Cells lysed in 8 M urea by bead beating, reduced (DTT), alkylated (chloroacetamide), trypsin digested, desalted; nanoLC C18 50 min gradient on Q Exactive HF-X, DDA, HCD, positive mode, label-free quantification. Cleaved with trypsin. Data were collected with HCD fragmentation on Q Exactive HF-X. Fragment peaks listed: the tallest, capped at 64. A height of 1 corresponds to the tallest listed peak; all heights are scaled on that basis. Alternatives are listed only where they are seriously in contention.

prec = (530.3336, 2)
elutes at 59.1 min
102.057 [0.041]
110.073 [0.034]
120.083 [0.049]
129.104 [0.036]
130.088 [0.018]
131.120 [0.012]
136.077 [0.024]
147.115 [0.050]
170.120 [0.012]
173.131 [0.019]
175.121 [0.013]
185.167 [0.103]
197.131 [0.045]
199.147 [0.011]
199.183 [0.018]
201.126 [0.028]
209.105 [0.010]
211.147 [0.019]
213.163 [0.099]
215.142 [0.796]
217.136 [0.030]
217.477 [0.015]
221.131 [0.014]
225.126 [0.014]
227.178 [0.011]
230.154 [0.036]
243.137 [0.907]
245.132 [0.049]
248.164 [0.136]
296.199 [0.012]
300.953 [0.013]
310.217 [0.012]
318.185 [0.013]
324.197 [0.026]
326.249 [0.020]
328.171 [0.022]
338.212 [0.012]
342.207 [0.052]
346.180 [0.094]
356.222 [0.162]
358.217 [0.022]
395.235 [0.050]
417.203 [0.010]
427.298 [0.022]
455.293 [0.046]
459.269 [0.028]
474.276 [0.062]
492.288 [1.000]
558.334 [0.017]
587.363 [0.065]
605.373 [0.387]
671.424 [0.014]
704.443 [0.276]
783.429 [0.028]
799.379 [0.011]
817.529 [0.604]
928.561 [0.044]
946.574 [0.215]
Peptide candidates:
1. IELVLPFTK 99%
PTMs: none; Mass error: +14.2 ppm; Bond coverage: 8 of 8; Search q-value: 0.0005; Protein match: D-alanine aminotransferase (dat, A0AAW9K5R7); Measured neutral mass: 1058.653 Da
Interpreted peaks: y1+ +K at 147.115, y2+ +T at 248.164, y3+ +F at 395.235, y4+ +P at 492.288, y5+ +L at 605.373, y6+ +V at 704.443, y7+ +L at 817.529, y8+ +E at 946.574, b2+ +IE at 243.137, b3+ +L at 356.222, b4+ +V at 455.293, y1-H2O+ at 129.104, y1-NH3+ at 130.088, y2-H2O+ at 230.154, y4-H2O+ at 474.276, y5-H2O+ at 587.363, y8-H2O+ at 928.561, b2-H2O+ at 225.126, b3-H2O+ at 338.212, a2+ at 215.142, a4+ at 427.298, int LV-CO at 185.167, int LP at 211.147, int LV at 213.163, int PF-CO at 217.136, int PF at 245.132, int VLP at 310.217, int ELV-H2O at 324.197, int LVL at 326.249, int PFT-H2O at 328.171, int ELV at 342.207, int PFT at 346.180, int LPF at 358.217, int LPFT at 459.269, imm E at 102.057, imm F at 120.083